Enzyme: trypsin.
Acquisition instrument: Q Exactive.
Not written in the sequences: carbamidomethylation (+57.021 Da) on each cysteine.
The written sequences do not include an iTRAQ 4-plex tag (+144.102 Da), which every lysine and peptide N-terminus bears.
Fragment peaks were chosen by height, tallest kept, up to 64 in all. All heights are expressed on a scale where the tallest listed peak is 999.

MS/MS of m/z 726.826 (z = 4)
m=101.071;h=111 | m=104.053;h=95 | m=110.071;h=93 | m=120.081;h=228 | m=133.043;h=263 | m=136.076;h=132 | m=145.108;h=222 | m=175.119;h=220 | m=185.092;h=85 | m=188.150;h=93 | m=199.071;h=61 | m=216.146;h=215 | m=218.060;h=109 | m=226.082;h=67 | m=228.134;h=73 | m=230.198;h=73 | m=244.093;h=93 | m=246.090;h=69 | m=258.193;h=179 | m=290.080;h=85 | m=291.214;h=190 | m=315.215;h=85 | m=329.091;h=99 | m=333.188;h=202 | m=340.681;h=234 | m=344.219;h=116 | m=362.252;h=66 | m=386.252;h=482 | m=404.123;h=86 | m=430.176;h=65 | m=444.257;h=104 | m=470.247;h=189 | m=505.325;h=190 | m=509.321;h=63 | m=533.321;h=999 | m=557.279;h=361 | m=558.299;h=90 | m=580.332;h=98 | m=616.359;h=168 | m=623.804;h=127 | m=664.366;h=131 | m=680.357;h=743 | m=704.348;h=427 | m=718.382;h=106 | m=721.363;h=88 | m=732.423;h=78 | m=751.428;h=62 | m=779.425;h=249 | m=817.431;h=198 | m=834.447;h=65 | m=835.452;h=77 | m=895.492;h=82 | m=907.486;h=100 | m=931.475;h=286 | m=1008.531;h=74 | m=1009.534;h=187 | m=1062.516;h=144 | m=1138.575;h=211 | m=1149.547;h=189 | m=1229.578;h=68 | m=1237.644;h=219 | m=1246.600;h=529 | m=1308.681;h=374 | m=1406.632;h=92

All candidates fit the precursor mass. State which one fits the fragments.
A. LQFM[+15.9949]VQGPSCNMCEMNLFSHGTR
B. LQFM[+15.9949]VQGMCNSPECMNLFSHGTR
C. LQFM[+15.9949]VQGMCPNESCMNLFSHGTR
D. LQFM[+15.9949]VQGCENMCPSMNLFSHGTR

D, i.e. LQFM[+15.9949]VQGCENMCPSMNLFSHGTR.

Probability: 99%
Matched peaks: immonium Q 101.071; immonium M 104.053; immonium H 110.071; immonium F 120.081; immonium C(cam) 133.043; intact tag 145.108; y1 175.119; int PS 185.092; int GC 218.060; int EN-H2O 226.082; int VQ 228.134; a1 230.198; int EN 244.093; int NM 246.090; b1 258.193; int CE 290.080; y3 333.188; b2 386.252; int CEN 404.123; int PSMN 430.176; y4 470.247; a3 505.325; b3 533.321; y5 557.279; b4-CH4SO 616.359; y11++ 623.804; b4 680.357; y6 704.348; a5 751.428; b5 779.425; y7 817.431; b6 907.486; y8 931.475; y9 1062.516; y10 1149.547; y11-NH3 1229.578; y11 1246.600; y12 1406.632